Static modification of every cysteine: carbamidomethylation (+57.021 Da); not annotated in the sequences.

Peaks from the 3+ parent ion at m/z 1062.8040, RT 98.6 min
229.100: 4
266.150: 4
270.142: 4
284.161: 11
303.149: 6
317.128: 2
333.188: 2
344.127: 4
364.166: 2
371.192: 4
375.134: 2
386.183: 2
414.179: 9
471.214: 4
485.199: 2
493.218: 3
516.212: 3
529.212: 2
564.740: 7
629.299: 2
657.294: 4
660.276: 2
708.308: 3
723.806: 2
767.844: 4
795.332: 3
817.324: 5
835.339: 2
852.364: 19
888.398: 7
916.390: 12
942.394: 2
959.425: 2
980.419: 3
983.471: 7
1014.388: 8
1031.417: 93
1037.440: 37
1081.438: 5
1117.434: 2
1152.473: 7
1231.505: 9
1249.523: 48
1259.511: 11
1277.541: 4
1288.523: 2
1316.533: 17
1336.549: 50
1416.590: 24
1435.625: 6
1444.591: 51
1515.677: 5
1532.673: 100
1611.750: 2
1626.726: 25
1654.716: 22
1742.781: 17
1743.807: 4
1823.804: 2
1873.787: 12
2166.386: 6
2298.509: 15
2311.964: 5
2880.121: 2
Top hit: RGPCWCVDPMGQPLPVSPDGQGSSQCSAR
Match confidence: 0.99
PTMs: only the fixed ones
Error: +0.1 ppm
Share of listed intensity explained: 84%
Backbone bonds with an ion: 21 of 28
Species: Rattus norvegicus
Measured neutral mass: 3185.390 Da
Stretches of unproven order: R1-C4, P13-L14, S24-Q25, S27-R29
Identified fragments:
* 333.188 = y3+
* 493.218 = y4+
* 708.308 = y6+
* 795.332 = y7+
* 852.364 = y8+
* 980.419 = y9+
* 1037.440 = y10+
* 1152.473 = y11+
* 1249.523 = y12+
* 1336.549 = y13+
* 1435.625 = y14+
* 1532.673 = y15+
* 471.214 = b4+
* 657.294 = b5+
* 817.324 = b6+
* 916.390 = b7+
* 1031.417 = b8+
* 516.212 = b8++
* 564.740 = b9++
* 1259.511 = b10+
* 1316.533 = b11+
* 1444.591 = b12+
* 1654.716 = b14+
* 835.339 = y8-NH3+
* 1231.505 = y12-H2O+
* 1014.388 = b8-NH3+
* 629.299 = a5+
* 888.398 = a7+
* 1416.590 = a12+
* 1626.726 = a14+
* 229.100 = internal PM
* 266.150 = internal PVS-H2O
* 284.161 = internal PVS
* 317.128 = internal MGQ
* 344.127 = internal DPM
* 375.134 = internal CVD
* 414.179 = internal PMGQ

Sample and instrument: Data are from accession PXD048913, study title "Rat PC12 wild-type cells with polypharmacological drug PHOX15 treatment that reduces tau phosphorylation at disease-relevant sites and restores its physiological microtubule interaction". The sample was obtained from Rattus norvegicus. Protein digestion was performed with trypsin. The mass spectrometer used for acquisition was Q Exactive.